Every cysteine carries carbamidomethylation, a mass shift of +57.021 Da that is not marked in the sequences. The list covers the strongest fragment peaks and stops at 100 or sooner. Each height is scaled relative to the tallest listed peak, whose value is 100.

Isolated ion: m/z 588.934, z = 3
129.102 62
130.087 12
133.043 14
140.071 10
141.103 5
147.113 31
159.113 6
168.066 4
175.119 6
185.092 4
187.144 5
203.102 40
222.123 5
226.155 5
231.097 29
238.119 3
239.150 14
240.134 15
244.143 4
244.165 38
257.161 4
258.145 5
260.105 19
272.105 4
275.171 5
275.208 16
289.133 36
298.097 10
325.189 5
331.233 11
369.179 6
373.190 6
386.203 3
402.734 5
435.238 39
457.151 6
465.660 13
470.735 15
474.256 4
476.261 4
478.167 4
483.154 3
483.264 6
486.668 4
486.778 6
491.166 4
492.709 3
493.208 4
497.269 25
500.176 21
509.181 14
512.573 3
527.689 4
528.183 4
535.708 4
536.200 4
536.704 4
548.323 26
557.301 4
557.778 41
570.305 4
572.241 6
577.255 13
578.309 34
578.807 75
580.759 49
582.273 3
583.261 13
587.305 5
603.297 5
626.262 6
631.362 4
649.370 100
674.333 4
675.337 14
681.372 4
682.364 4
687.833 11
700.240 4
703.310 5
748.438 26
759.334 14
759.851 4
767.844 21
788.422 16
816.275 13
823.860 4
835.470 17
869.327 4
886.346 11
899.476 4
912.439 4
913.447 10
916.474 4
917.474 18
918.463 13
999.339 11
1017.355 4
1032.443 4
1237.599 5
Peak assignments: y1 +K at 147.113, y2 +K at 275.208, y3 +C at 435.238, y4 +I at 548.323, y5 +T at 649.370, y5++ at 325.189, y6 +V at 748.438, y7 +S at 835.470, y10 +CQN at 1237.599, y11++ +H at 687.833, y12++ +C at 767.844, b2 +TE at 231.097, b4 +CH at 528.183, b6 +CQ at 816.275, b7++ +N at 465.660, b8 +S at 1017.355, b8++ at 509.181, y1-H2O at 129.102, y1-NH3 at 130.087, y5-H2O at 631.362, y12-NH3++ at 759.334, y13-NH3++ at 823.860, b7-NH3++ at 457.151, b8-H2O at 999.339, b8-H2O++ at 500.176, a2 at 203.102, prec-NH3+++ at 583.261, C(cam) immonium at 133.043
Hits:
* TECHCQNSVTICKK (confidence 99%)
PTMs: only the fixed ones
Explained intensity: 45%
Backbone bonds with an ion: 11 of 13
Protein: Thrombospondin-1 (THBS1, P07996)
Protein's organism: Homo sapiens
Residues the ladder does not order: T1-E2, C5-Q6

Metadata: The material is from Homo sapiens. Recorded for this sample: material: peripheral blood mononuclear cell nuclear extract; treatment: none (nuclear proteome); extract: nuclear extract, FASP digest; method: label-free, UPS2 spike-in. Note that fragmentation was by HCD.